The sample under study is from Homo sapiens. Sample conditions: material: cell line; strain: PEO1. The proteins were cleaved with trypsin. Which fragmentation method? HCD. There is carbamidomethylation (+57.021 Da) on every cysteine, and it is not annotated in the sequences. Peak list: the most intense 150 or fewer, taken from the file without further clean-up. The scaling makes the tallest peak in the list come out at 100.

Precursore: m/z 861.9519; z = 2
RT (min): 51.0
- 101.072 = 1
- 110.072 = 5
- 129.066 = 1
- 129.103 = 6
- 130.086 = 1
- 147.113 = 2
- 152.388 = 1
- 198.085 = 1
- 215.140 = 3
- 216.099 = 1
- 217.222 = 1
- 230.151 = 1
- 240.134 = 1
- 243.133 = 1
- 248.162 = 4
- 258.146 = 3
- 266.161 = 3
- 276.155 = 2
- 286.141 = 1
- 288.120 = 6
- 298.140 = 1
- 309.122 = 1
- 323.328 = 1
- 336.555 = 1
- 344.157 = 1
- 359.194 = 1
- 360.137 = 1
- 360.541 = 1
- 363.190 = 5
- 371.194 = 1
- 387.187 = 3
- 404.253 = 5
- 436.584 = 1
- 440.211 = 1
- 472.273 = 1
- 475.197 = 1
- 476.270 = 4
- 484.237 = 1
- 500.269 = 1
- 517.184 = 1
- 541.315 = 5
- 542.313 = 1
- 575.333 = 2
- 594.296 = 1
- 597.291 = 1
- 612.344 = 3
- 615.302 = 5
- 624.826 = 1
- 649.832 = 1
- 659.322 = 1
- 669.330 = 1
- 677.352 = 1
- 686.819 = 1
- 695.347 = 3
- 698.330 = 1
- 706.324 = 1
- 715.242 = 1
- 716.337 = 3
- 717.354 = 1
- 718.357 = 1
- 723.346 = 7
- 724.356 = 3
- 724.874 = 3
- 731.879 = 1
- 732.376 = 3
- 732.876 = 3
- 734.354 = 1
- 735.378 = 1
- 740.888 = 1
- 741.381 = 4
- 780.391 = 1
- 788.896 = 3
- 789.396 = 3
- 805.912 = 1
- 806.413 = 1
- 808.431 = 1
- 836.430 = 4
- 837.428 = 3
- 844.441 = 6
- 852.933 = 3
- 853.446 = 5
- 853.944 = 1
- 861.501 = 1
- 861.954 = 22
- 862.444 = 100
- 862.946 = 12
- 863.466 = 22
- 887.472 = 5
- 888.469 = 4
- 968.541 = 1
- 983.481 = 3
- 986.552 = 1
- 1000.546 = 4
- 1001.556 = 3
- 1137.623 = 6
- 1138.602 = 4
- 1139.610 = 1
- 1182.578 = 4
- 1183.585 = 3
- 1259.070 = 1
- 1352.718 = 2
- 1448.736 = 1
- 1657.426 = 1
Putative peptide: IEQSQHLFQAHKEK
Assignment confidence: confident
Mods: none
Chemical formula: C76H119N23O23
Theoretical neutral mass: 1721.8849 Da
Bond coverage: 11 of 13
Taxon: Homo sapiens
Stretches of unproven order: I1-E2, S4-Q5
Fragment ions:
147.113: y1
276.155: y2
404.253: y3
541.315: y4
612.344: y5
887.472: y7
1000.546: y8
1137.623: y9
1352.718: y11
740.888: y12(2+)
243.133: b2
371.194: b3
723.346: b6
836.430: b7
983.481: b8
1182.578: b10
788.896: b13(2+)
129.103: y1-H2O
130.086: y1-NH3
258.146: y2-H2O
624.826: y10-NH3(2+)
731.879: y12-H2O(2+)
732.376: y12-NH3(2+)
440.211: b4-H2O
706.324: b6-NH3
780.391: b13-NH3(2+)
215.140: a2
695.347: a6
808.431: a7
852.933: parent-H2O(2+)
853.446: parent-NH3(2+)
861.954: parent(2+)
216.099: internal QS
266.161: internal HK
344.157: internal QSQ
101.072: imm Q
110.072: imm H
542.313: y4 iso1
724.356: b6 iso1
732.876: y12-NH3(2+) iso1
789.396: b13(2+) iso1
837.428: b7 iso1
853.944: parent-NH3(2+) iso1
888.469: y7 iso1
1001.556: y8 iso1
1183.585: b10 iso1